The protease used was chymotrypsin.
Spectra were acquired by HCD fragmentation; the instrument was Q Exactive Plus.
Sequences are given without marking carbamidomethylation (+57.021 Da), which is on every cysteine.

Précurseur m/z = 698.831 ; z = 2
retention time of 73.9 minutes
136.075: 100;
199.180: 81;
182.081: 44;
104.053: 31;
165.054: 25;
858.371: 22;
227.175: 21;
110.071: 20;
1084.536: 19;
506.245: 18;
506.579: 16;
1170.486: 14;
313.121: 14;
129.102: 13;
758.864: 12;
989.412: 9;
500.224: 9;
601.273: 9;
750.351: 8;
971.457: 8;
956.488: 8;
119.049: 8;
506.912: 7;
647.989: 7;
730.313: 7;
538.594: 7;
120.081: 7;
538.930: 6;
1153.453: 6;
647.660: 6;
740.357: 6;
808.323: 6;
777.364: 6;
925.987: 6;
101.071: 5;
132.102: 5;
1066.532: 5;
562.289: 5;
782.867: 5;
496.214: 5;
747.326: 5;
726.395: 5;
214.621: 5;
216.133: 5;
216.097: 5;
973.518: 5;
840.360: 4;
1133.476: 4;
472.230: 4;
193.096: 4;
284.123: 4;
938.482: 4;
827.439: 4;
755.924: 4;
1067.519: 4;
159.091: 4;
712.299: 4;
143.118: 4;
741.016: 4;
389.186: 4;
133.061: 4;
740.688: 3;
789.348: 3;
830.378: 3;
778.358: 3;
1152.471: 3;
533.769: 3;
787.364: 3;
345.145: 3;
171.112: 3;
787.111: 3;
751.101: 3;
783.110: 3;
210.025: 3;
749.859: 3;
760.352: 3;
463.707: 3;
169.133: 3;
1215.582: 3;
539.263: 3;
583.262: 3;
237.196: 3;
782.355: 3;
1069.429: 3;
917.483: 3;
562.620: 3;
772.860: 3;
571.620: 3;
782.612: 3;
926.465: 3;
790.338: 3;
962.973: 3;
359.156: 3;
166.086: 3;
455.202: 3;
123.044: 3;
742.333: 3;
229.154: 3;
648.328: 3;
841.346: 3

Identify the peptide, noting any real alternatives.
LITNFHTEQMY
Est. probability: 99%
Other possibilities: -

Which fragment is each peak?
101.071: imm Q
104.053: imm M
110.071: imm H
120.081: imm F
136.075: imm Y
182.081: y1
199.180: a2
216.097: TN internal
227.175: b2
313.121: y2
359.156: TEQ internal
496.214: HTEQ internal
500.224: TNFH internal
533.769: b9-H2O^2
726.395: b6
808.323: y6
827.439: b7
938.482: b8-H2O
956.488: b8
1066.532: b9-H2O
1067.519: b9-NH3
1069.429: y8
1084.536: b9
1152.471: y9-H2O
1153.453: y9-NH3
1170.486: y9
1215.582: b10